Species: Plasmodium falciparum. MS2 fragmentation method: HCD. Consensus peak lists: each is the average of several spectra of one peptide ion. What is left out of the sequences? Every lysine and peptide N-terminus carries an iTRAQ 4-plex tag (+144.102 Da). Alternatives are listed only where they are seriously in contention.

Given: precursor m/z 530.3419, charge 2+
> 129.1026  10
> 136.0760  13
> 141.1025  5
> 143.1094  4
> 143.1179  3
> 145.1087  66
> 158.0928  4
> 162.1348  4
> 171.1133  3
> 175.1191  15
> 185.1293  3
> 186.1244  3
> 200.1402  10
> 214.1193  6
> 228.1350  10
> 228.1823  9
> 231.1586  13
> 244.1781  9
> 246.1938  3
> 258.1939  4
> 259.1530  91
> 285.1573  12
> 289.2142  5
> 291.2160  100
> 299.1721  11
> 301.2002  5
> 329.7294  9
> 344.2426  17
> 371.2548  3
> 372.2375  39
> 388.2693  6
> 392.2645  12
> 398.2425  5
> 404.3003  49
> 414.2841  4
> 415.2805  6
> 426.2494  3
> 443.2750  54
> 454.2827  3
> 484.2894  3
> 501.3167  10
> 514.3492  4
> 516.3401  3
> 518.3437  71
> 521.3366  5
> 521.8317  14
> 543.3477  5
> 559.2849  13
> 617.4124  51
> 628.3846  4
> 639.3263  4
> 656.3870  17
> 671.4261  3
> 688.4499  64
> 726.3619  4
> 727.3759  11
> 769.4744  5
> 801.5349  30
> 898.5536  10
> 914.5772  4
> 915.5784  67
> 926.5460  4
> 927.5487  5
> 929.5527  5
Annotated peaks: 291.2160 -> y1 +K; 404.3003 -> y2 +L; 518.3437 -> y3 +N; 617.4124 -> y4 +V; 688.4499 -> y5 +A; 801.5349 -> y6 +I; 259.1530 -> b1 +N; 372.2375 -> b2 +I; 443.2750 -> b3 +A; 656.3870 -> b5 +VN; 769.4744 -> b6 +L; 501.3167 -> y3-NH3; 671.4261 -> y5-NH3; 426.2494 -> b3-NH3; 231.1586 -> a1; 344.2426 -> a2; 415.2805 -> a3; 628.3846 -> a5; 521.3366 -> precursor-H2O++; 521.8317 -> precursor-NH3++; 143.1179 -> internal AV-CO; 171.1133 -> internal AV; 185.1293 -> internal IA; 186.1244 -> internal VN-CO; 200.1402 -> internal NL-CO; 214.1193 -> internal VN; 228.1350 -> internal NL; 285.1573 -> internal AVN; 398.2425 -> internal IAVN; 145.1087 -> cleaved tag
Proposed sequence: NIAVNLK [0.99]
Mods: only the fixed ones; Formula: C42[13C]6H86N12[15N]2O12; Calculated mass: 1058.6692 Da; Intensity explained: 73%; Stretches of unproven order: none